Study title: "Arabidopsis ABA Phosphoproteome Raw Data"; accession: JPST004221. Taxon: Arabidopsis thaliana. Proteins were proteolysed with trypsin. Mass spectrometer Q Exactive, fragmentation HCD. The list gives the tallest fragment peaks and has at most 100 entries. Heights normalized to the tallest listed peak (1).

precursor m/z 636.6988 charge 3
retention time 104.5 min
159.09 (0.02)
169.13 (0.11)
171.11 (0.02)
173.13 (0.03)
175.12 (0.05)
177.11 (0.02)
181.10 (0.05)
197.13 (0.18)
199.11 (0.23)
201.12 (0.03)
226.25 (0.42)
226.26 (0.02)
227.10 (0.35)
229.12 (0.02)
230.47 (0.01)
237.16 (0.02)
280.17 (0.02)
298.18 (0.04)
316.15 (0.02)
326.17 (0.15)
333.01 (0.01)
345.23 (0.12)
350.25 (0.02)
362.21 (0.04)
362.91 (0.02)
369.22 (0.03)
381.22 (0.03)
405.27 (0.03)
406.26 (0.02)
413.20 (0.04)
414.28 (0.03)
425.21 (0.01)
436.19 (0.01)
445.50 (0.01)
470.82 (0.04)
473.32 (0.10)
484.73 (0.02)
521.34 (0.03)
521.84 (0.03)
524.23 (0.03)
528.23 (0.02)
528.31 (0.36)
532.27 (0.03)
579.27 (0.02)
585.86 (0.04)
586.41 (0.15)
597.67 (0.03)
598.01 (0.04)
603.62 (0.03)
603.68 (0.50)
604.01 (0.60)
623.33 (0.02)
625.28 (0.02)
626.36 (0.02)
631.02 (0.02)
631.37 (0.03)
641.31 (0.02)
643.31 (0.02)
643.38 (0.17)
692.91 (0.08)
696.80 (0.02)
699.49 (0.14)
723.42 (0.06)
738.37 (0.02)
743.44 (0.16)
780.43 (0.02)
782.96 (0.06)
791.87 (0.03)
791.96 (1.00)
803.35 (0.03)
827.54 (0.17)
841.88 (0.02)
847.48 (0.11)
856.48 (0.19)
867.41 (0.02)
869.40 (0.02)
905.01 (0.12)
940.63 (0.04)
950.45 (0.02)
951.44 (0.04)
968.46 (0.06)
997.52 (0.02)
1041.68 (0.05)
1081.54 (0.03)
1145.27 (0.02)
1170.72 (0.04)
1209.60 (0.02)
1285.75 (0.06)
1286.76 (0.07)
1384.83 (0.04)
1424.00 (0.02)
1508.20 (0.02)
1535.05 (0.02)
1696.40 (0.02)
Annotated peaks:
y1 +R 175.12
y3 +GL 345.23
y4 +K 473.32
y4++ 237.16
y5 +L 586.41
y6 +I 699.49
y6++ 350.25
y7 +Q 827.54
y7++ 414.28
y8 +I 940.63
y8++ 470.82
y9 +T 1041.68
y9++ 521.34
y10 +E 1170.72
y10++ 585.86
y11 +D 1285.75
y11++ 643.38
y12 +V 1384.83
y12++ 692.91
y13++ +T 743.44
y14++ +P 791.96
y14+++ 528.31
y15++ +E 856.48
y16++ +P 905.01
y16+++ 603.68
b2 +VP 197.13
b3 +E 326.17
b6 +PTV 623.33
b7 +D 738.37
b8 +E 867.41
b9 +T 968.46
b10 +I 1081.54
b11 +Q 1209.60
y14-H2O++ 782.96
y15-H2O++ 847.48
b9-H2O 950.45
a2 169.13
a3 298.18
parent-NH3+++ 631.02
int. GL 171.11
int. TV-CO 173.13
int. PT-H2O 181.10
int. PT 199.11
int. TV 201.12
int. PE 227.10
int. TVD 316.15
int. PTVD 413.20
int. PEPT 425.21
y9++ M+1 521.84
y16+++ M+1 604.01
y11 M+1 1286.76
Best hit: VPEPTVDETIQILKGLR, 0.99
Modified residues: none; Elemental formula: C85H146N22O27; Explained intensity: 81%; Backbone bonds with an ion: 15 of 16; Taxon: Arabidopsis thaliana; Observed mass: 1907.075 Da